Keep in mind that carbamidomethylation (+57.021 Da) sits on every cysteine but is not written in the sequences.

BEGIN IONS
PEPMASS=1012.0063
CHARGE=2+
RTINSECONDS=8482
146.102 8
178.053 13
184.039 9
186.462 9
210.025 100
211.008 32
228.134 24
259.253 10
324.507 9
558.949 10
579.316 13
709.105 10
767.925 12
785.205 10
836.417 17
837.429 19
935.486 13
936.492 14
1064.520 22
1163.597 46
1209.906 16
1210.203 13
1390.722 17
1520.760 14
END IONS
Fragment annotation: 579.316: y5 | 836.417: y8 +GAE | 935.486: y9 +V | 1064.520: y10 +E | 1163.597: y11 +V | 1390.722: y14 +GAV | 228.134: b2 +IN | 936.492: y9 isotope
Assignment: INFEEGAVVEVGAELSTMK - probable
Modified residues: none; Elemental formula: C88H143N21O31S; Calculated mass: 2021.9980 Da; Precursor error: +0.0 ppm; Order not shown by the fragments: I1-N2, F3-E5, G6-V8, G12-E14, L15-K19

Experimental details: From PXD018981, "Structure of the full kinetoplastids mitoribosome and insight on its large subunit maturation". Species listed for the study: Leishmania tarentolae and Trypanosoma cruzi cruzi. Peptides were generated by digestion with trypsin. The mass spectrometer used for acquisition was Q Exactive.